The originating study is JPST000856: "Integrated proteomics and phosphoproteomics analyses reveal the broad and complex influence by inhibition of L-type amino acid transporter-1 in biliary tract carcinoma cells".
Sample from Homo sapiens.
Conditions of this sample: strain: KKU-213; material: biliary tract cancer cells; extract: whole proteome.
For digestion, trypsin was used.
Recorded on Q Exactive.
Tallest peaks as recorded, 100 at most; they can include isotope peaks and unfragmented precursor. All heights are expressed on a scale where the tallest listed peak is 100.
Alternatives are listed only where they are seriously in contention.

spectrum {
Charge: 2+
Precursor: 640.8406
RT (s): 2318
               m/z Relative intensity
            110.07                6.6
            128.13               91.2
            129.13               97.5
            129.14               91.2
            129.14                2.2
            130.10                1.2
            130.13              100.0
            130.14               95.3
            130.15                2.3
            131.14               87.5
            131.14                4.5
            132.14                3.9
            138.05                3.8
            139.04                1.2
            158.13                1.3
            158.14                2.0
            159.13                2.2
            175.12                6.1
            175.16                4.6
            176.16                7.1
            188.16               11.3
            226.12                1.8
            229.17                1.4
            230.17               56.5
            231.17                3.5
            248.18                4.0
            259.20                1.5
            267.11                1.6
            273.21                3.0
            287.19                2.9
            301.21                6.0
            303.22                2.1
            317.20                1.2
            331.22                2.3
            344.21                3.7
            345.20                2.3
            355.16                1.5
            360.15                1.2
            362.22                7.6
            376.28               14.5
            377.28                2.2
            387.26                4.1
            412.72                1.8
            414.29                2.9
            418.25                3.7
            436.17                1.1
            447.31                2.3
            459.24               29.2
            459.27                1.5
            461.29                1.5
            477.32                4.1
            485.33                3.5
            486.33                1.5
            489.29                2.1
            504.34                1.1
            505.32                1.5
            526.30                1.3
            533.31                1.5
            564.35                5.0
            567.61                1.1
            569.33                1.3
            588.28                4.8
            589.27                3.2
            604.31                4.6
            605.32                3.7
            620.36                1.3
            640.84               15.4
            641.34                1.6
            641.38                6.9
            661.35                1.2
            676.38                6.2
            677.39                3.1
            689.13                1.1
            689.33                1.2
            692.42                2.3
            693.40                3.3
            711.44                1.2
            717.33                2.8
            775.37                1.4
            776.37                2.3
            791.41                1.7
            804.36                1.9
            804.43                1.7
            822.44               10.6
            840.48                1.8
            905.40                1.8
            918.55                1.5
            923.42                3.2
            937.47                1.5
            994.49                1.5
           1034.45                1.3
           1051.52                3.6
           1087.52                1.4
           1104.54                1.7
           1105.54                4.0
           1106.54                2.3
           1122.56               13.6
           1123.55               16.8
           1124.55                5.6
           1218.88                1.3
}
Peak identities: 376.28 = y(1) +K(+229.16), 477.32 = y(2) +T, 564.35 = y(3) +S, 693.40 = y(4) +E, 994.49 = y(7) +EDG, 287.19 = b(1) +(+229.16)-G, 588.28 = b(4) +EDG, 717.33 = b(5) +E, 804.36 = b(6) +S, 905.40 = b(7) +T, 259.20 = a(1), 689.33 = a(5), 640.84 = parent 2+, 230.17 = intact tag, 128.13 = reporter ion, 129.13 = reporter ion, 129.14 = reporter ion, 129.14 = reporter ion, 130.13 = reporter ion, 130.14 = reporter ion, 130.15 = reporter ion, 131.14 = reporter ion, 131.14 = reporter ion, 132.14 = reporter ion iso1, 231.17 = intact tag iso1, 377.28 = y(1) iso1, 641.34 = parent 2+ iso1
Candidates: {"(+229.16)-GEDGESTK(+229.16)": "fairly high, 90%"}
Molecular formula: C47[13C]8H91N11[15N]2O21
Error: +0.4 ppm
Backbone bonds with an ion: 5 of 7
Measured neutral mass: 1279.667 Da
Residues whose order the peaks leave open: E2-G4